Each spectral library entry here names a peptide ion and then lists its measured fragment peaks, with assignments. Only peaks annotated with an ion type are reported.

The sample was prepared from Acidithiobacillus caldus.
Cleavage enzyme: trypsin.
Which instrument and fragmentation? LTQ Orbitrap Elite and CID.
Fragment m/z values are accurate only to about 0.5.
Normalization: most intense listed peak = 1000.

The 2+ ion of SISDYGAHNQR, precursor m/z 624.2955
201.1[43] b2
270.0[60] b3-H2O
303.1[48] y2
375.2[46] a4
385.1[51] b4-H2O
399.1[66] y3-H2O
417.2[213] y3
418.3[53] y3 iso1
423.3[379] y7^2
480.8[150] y8^2
524.3[1000] y9^2
548.2[56] b5-H2O
554.3[281] y4
555.2[53] y4 iso1
580.9[117] y10^2
615.5[594] precursor-H2O^2
682.3[436] y6
683.3[106] y6 iso1
694.2[33] b7
831.3[126] b8
832.4[35] b8 iso1
845.4[218] y7
846.4[83] y7 iso1
960.4[81] y8
1047.6[227] y9
1048.4[110] y9 iso1
1073.4[38] b10
Confidence: secure, 99%